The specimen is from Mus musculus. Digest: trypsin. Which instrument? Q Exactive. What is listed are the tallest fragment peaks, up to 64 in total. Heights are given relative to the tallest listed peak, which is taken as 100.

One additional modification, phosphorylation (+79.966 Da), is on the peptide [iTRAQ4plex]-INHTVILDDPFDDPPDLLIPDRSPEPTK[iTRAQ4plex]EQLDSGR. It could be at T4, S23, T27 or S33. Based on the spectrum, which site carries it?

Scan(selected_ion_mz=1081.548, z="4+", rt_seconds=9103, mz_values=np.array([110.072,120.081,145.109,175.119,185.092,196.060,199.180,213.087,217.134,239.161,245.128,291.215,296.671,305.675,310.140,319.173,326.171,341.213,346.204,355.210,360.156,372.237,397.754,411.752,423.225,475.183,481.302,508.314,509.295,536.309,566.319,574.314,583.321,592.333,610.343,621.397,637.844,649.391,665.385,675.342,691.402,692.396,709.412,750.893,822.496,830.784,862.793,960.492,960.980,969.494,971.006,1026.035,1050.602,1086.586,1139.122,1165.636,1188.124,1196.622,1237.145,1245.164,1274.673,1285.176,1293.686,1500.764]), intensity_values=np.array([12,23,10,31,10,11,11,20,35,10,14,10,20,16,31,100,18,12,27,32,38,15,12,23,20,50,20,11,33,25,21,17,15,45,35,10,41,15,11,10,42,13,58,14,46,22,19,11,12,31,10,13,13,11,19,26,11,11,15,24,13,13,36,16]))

The peptide is [iTRAQ4plex]-INHTVILDDPFDDPPDLLIPDRS[Phospho]PEPTK[iTRAQ4plex]EQLDSGR, with the modification on S23. S23 fits y10^2 at 637.844, y12^2 at 750.893 and y10 at 1274.673; the alternative, T27, fails to. The signal assigned to y3 at 319.173, y10^2 at 637.844 and y12^2 at 750.893 is compatible with S23 and not with S33. The signal assigned to b4 at 610.343, b5 at 709.412 and b6 at 822.496 is compatible with S23 and not with T4.

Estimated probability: 99%
Ion assignments:
mz,ion
110.072,imm(H)
120.081,imm(F)
145.109,tag ion
175.119,y1
185.092,DP-CO internal
213.087,DP internal
217.134,PF-CO internal
245.128,PF internal
296.671,b4-H2O^2
305.675,b4^2
310.140,DPP internal
319.173,y3
326.171,PDL internal
346.204,b5-H2O^2
355.210,b5^2
360.156,DPF internal
372.237,b2
411.752,b6^2
423.225,PPDL internal
475.183,DDPF internal
481.302,a3
509.295,b3
536.309,PPDLL internal
574.314,b9-H2O^2
583.321,b9^2
592.333,b4-H2O
610.343,b4
637.844,y10^2
649.391,PPDLLI internal
675.342,y6
691.402,b5-H2O
709.412,b5
750.893,y12^2
822.496,b6
969.494,y16-H3PO4^2
1026.035,y17-H3PO4^2
1050.602,b8
1139.122,y19-H3PO4^2
1165.636,b9
1245.164,y21-H3PO4^2
1274.673,y10
1293.686,y22-H3PO4^2